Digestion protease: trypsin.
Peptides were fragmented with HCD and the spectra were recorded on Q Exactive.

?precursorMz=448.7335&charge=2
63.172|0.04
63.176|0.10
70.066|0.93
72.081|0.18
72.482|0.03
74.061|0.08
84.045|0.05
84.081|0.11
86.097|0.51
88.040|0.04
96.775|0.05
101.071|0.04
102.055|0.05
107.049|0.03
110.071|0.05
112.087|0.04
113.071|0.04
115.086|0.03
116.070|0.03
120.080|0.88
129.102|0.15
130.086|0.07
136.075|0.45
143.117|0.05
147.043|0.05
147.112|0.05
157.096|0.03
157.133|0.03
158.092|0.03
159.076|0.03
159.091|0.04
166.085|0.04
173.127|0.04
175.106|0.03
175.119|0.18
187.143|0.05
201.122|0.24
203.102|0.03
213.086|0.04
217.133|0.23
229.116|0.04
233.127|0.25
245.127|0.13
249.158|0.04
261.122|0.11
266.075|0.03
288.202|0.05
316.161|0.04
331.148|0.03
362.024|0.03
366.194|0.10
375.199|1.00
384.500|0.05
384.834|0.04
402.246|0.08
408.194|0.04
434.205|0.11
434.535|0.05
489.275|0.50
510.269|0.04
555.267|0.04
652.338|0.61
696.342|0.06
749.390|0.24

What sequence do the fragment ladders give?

Precursor m/z 448.7335, charge 2+, neutral mass 895.452 Da.

For the y series, read from the C-terminus and start from water plus a proton (19.018):
y1 175.119: +156.101 = R
y3 402.246: +227.127 = a gap, perhaps A + R, or L/I + N, or Q + V
y4 489.275: +87.029 = S
y5 652.338: +163.063 = Y
y6 749.390: +97.052 = P
Gap from the last y ion to MH+: 147.07 = F

b series, N-terminal end first, starting from the mass of a proton (1.007):
b2 245.127: +244.120 = a gap, perhaps F + P, or L/I + M
b3 408.194: +163.067 = Y

That gives FPYS<gap 227.127>R; these steps do not settle the rest.

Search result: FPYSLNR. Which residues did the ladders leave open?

LN weighs 227.127, for the gap of 227.127.
Whole peptide: calculated 895.455 Da, measured 895.452.

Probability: 99%
Marked peaks: 175.119 -> y1, 402.246 -> y3, 489.275 -> y4, 652.338 -> y5, 749.390 -> y6, 375.199 -> y6^2+, 245.127 -> b2, 408.194 -> b3, 158.092 -> y1-NH3, 366.194 -> y6-H2O^2+, 217.133 -> a2, 173.127 -> internal SL-CO, 201.122 -> internal SL, 233.127 -> internal PY-CO, 261.122 -> internal PY, 70.066 -> P immonium, 86.097 -> L/I immonium, 112.087 -> R-NH3 immonium, 120.080 -> F immonium, 136.075 -> Y immonium